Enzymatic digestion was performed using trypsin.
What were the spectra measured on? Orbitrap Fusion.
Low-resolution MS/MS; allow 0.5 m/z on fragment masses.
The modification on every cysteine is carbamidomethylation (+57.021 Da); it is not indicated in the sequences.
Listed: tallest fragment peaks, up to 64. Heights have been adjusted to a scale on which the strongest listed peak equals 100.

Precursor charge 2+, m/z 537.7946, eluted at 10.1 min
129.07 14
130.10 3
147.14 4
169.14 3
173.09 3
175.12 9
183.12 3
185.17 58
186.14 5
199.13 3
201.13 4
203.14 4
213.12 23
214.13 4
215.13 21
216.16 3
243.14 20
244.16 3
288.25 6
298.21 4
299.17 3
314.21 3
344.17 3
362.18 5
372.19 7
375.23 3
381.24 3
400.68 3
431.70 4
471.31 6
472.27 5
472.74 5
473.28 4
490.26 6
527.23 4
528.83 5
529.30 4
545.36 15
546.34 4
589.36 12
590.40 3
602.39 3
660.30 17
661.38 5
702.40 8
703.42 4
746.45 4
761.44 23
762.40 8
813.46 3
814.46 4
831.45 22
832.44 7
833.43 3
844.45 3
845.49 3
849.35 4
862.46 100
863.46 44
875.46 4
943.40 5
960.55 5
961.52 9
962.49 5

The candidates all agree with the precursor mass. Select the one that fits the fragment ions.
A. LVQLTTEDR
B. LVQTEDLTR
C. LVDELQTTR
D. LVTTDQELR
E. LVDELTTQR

LVTTDQELR (D). Matching b and y ions: 5 for A, 5 for B, 5 for C, 11 for D and 5 for E.

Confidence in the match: almost certain, 99%
Ions assigned:
175.12: y1 +R
288.25: y2 +L
545.36: y4 +QE
660.30: y5 +D
761.44: y6 +T
381.24: y6++
862.46: y7 +T
431.70: y7++
961.52: y8 +V
213.12: b2 +LV
314.21: b3 +T
527.23: y4-H2O
844.45: y7-H2O
845.49: y7-NH3
185.17: a2
528.83: precursor-H2O++
546.34: y4 13C
661.38: y5 13C
762.40: y6 13C
863.46: y7 13C
962.49: y8 13C